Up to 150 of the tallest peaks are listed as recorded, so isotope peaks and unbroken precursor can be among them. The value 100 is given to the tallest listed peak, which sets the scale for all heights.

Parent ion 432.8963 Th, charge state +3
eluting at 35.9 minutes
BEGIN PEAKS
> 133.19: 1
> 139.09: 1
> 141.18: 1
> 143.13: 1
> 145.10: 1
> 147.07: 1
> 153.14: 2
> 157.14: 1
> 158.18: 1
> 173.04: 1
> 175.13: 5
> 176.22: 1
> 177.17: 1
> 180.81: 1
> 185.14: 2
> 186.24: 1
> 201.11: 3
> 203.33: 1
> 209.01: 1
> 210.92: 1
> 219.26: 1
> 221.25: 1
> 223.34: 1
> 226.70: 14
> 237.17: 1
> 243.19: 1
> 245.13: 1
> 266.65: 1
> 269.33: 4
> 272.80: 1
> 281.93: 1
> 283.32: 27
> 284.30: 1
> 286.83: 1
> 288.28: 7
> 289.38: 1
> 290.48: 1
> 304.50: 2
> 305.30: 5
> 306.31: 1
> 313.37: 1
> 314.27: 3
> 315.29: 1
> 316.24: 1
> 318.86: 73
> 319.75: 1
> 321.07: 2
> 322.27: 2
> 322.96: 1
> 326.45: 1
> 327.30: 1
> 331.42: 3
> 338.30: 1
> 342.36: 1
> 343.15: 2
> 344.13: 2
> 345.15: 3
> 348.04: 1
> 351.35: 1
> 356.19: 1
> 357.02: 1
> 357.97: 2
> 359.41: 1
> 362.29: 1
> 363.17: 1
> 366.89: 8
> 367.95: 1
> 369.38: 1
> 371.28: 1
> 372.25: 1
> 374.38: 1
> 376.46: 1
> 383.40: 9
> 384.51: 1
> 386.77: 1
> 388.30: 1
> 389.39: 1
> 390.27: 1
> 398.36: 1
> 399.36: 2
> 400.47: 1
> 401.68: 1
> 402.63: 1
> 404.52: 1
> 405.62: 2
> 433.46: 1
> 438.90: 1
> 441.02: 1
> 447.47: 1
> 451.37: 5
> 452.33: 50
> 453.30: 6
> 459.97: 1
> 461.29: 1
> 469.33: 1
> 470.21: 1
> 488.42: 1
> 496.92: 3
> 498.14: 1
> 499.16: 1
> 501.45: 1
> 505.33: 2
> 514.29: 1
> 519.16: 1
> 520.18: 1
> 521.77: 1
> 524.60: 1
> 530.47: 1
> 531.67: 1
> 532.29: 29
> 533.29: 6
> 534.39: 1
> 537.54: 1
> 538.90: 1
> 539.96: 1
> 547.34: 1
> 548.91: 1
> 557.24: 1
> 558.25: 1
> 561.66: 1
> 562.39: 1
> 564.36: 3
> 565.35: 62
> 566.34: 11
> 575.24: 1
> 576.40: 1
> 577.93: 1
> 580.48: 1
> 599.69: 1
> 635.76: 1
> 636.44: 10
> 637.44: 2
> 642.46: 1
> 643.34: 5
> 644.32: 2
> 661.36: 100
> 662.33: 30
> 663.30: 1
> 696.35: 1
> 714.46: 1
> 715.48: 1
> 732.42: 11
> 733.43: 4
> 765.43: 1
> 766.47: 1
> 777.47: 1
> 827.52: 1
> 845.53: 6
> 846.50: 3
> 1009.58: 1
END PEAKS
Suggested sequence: [+304.2054]-M[+15.9949]LAEDELR
Confidence in the match: almost certain
Chemical formula: C47[13C]7H93N14[15N]O19S; Error: -2.1 ppm; Share of listed intensity explained: 80%; Cleavages seen: 6 of 7; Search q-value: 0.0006; Neutral mass: 1295.667 Da
Annotated peaks: 661.36 [y5], 318.86 [b3 2+], 565.35 [b2], 452.33 [b1], 662.33 [y5 isotope], 532.29 [y4], 283.32 [b2 2+], 226.70 [b1 2+], 566.34 [b2 isotope], 732.42 [y6], 636.44 [b3], 383.40 [b4 2+], 366.89 [y6 2+], 288.28 [y2], 453.30 [b1 isotope], 533.29 [y4 isotope], 845.53 [y7], 643.34 [y5-H2O], 175.13 [y1], 733.43 [y6 isotope], 846.50 [y7 isotope], 331.42 [y5 2+], 505.33 [b6 2+], 637.44 [b3 isotope], 644.32 [y5-H2O isotope]

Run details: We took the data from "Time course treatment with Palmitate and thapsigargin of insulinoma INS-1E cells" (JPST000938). The analysed material came from Rattus rattus. Experimental condition: material: INS-1E insulinoma cells; strain: INS-1E. Protein cleavage by trypsin. Instrument = LTQ Orbitrap Velos; fragmentation = CID. MS2 resolution: low (0.5 m/z tolerance).